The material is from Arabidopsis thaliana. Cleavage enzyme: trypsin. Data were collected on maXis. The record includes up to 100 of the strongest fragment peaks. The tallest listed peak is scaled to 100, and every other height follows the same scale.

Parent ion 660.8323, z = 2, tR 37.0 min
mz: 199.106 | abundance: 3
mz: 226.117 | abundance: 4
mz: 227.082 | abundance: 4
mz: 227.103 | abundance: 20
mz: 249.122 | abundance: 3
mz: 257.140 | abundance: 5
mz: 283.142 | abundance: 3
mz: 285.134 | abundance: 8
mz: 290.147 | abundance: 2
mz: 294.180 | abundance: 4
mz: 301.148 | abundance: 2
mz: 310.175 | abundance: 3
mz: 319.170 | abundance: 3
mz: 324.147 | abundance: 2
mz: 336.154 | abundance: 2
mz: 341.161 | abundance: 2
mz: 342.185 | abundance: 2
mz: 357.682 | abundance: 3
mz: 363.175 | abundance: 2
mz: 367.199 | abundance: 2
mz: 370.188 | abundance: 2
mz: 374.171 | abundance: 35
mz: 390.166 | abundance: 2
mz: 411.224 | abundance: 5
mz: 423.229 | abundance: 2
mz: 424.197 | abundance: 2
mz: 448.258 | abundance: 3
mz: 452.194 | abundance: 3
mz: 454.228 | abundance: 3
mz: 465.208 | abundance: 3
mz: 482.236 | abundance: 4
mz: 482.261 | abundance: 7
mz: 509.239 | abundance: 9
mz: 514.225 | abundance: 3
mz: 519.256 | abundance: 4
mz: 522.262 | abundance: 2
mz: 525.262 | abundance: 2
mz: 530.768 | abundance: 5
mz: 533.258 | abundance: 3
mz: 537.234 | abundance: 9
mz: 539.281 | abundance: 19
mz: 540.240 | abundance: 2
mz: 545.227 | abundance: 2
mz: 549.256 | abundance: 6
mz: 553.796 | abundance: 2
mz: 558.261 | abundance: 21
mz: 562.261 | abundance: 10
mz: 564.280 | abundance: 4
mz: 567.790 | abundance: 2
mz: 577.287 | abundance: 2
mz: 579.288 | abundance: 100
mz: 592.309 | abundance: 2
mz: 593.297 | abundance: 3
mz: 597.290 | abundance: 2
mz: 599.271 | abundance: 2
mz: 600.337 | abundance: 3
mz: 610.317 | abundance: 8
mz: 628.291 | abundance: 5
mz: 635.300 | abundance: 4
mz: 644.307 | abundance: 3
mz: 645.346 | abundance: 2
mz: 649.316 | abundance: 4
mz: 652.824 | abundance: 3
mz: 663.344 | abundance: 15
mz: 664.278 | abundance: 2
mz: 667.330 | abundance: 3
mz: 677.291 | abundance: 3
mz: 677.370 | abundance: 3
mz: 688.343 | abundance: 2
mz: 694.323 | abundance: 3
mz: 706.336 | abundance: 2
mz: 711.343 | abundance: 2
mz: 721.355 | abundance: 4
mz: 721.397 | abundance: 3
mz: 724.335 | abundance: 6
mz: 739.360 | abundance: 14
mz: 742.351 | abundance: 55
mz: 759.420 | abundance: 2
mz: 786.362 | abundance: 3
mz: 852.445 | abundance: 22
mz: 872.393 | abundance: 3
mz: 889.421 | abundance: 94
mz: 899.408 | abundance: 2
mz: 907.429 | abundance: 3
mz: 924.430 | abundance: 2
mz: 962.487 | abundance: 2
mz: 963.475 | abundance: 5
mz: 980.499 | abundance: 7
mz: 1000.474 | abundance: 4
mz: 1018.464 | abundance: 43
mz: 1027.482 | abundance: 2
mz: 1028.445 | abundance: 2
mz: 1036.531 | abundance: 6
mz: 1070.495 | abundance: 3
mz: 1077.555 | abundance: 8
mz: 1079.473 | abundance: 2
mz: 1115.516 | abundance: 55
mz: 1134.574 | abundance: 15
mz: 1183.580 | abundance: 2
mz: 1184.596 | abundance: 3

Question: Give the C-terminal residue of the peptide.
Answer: Lysine (K)

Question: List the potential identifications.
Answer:
#1 WGPQLEQATYK (very high)

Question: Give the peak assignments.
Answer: y2 (310.175); y3 (411.224); y4 (482.261); y5 (610.317); y6 (739.360); y6^2+ (370.188); y7 (852.445); y8 (980.499); y9 (1077.555); y9^2+ (539.281); y10 (1134.574); y10^2+ (567.790); b3 (341.161); b6 (711.343); y5-H2O (592.309); y5-NH3 (593.297); y6-H2O (721.355); y8-H2O (962.487); y8-NH3 (963.475); y8-NH3^2+ (482.236); y9-NH3^2+ (530.768); b4-NH3 (452.194); b6-NH3 (694.323)
Looks chimeric with: TTPEFYPYGSR, 2+, precursor 659.31. Ions: y3 (319.170); y5 (579.288); y6 (742.351); y7 (889.421); y8 (1018.464); y9 (1115.516)